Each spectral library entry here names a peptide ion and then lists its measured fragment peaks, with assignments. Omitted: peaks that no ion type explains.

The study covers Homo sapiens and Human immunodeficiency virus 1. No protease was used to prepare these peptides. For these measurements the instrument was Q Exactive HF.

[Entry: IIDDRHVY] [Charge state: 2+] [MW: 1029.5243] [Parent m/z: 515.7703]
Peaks
{86.097, 100} <L/I immonium>
{110.071, 4} <H immonium>
{136.076, 6} <Y immonium>
{182.081, 8} <y1>
{199.180, 55} <a2>
{227.176, 10} <b2>
{237.135, 2} <int. HV>
{281.150, 7} <y2>
{342.202, 1} <b3>
{387.163, 2} <int. DDR>
{409.194, 1} <int. DRH>
{418.208, 3} <y3>
{508.263, 1} <int. DRHV>
{524.221, 3} <int. DDRH>
{574.310, 7} <y4>
{613.330, 5} <b5>
{689.336, 17} <y5>
{722.394, 14} <a6>
{750.389, 48} <b6>
{786.352, 1} <y6-H2O>
{787.334, 1} <y6-NH3>
{804.363, 55} <y6>
{821.461, 13} <a7>
{849.458, 10} <b7>
{917.447, 25} <y7>
{1030.531, 29} <prec>
Reliability: 99%

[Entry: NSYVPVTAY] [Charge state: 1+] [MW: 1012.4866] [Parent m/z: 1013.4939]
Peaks
{296.197, 1} <int. VPV>
{298.176, 7} <int. PVT>
{337.150, 2} <a3>
{354.167, 6} <y3>
{365.146, 21} <b3>
{369.214, 12} <int. PVTA>
{436.220, 1} <a4>
{459.261, 2} <int. YVPV>
{464.214, 21} <b4>
{532.276, 3} <y5-H2O>
{550.287, 100} <y5>
{561.266, 2} <b5>
{649.356, 5} <y6>
{660.335, 3} <b6>
{761.383, 4} <b7>
{815.394, 3} <b8-NH3>
{832.419, 5} <b8>
Reliability: 99%

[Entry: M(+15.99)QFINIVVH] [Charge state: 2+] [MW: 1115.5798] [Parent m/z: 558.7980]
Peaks
{84.045, 16} <Q-NH3 immonium>
{86.097, 100} <L/I immonium>
{110.071, 32} <H immonium>
{120.081, 59} <F immonium>
{156.077, 86} <y1>
{212.103, 11} <b2-CH4SO>
{233.165, 18} <int. FI-CO>
{237.135, 6} <y2-H2O>
{255.145, 36} <y2>
{259.075, 11} <b2-NH3>
{261.159, 13} <int. FI>
{276.101, 37} <b2>
{327.203, 9} <int. NIV>
{341.218, 5} <int. INI>
{354.213, 16} <y3>
{359.172, 5} <b3-CH4SO>
{423.170, 24} <b3>
{426.271, 5} <int. NIVV>
{467.298, 5} <y4>
{488.287, 6} <int. FINI>
{581.340, 21} <y5>
{694.424, 19} <y6>
{763.380, 5} <b6>
{841.492, 22} <y7>
Reliability: 99%

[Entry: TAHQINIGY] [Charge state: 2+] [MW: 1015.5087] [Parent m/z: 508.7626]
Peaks
{74.060, 8} <a1>
{84.045, 8} <Q-NH3 immonium>
{86.097, 100} <L/I immonium>
{101.071, 3} <Q immonium>
{110.072, 11} <H immonium>
{136.076, 44} <Y immonium>
{171.114, 5} <int. IG>
{182.081, 69} <y1>
{200.140, 8} <int. IN-CO>
{228.135, 5} <int. IN>
{239.103, 50} <y2>
{266.125, 7} <int. HQ>
{310.151, 7} <b3>
{333.172, 3} <b6^2+>
{410.216, 3} <a4>
{438.210, 13} <b4>
{493.253, 4} <int. HQIN>
{551.294, 14} <b5>
{637.345, 3} <a6>
{647.328, 3} <b6-H2O>
{648.312, 5} <b6-NH3>
{665.337, 30} <b6>
{778.423, 7} <b7>
Reliability: 99%

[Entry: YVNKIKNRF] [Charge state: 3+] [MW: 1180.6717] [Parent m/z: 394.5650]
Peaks
{84.081, 22} <K-NH3 immonium>
{86.097, 32} <L/I immonium>
{120.081, 16} <F immonium>
{136.076, 100} <Y immonium>
{166.086, 9} <y1>
{235.144, 36} <a2>
{356.229, 3} <int. NKI>
{436.230, 11} <y3>
{505.275, 12} <b4>
{564.325, 24} <y4>
{677.408, 26} <y5>
{805.504, 12} <y6>
{902.520, 12} <y7-NH3>
{919.546, 32} <y7>
{1001.588, 7} <y8-NH3>
{1018.615, 38} <y8>
Reliability: 99%